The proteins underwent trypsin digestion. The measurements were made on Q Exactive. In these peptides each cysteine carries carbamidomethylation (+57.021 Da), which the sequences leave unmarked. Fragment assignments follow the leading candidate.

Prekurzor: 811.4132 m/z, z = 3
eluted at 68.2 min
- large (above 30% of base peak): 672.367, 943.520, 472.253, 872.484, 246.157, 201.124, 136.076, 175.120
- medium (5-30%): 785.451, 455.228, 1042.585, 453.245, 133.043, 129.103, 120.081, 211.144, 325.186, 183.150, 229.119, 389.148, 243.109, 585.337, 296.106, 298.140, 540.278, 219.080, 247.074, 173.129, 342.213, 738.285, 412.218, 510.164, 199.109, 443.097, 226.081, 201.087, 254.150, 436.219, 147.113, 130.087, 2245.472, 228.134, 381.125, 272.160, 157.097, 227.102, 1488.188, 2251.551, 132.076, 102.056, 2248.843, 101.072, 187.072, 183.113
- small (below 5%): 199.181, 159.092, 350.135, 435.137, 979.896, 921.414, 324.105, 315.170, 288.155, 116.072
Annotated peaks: y1 175.12 | y2 246.16 | y4 472.25 | y5 585.34 | y6 672.37 | y7 785.45 | y8 872.48 | y9 943.52 | y10 1042.59 | b2 229.12 | b3 389.15 | b6 738.29 | y4-NH3 455.23 | a2 201.12 | internal PL-CO 183.15 | internal GE 187.07 | internal PE-CO 199.11 | internal EA 201.09 | internal PL 211.14 | internal PE 227.10 | internal LN 228.13 | internal NQ 243.11 | internal ASI-H2O 254.15 | internal ASI 272.16 | internal SIS 288.16 | internal PEA 298.14 | internal PLN 325.19 | internal YGE 350.14 | internal CYG 381.13 | internal SPLN 412.22 | internal PLNQ 453.25 | internal ECYG 510.16 | immonium Q 101.07 | immonium E 102.06 | immonium C(cam) 133.04 | immonium Y 136.08
Sequence: VECYGELSPLNQVASISIPEAR, 0.99
Elemental formula: C105H170N28O36S; Theoretical neutral mass: 2431.2053 Da; Precursor mass error: +5.1 ppm; Intensity explained: 79%; Cleavages seen: 12 of 21; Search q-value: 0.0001; Neutral mass: 2431.218 Da; Order taken from the database: V1-E2, Y4-E6, L7-Q12, P19-E20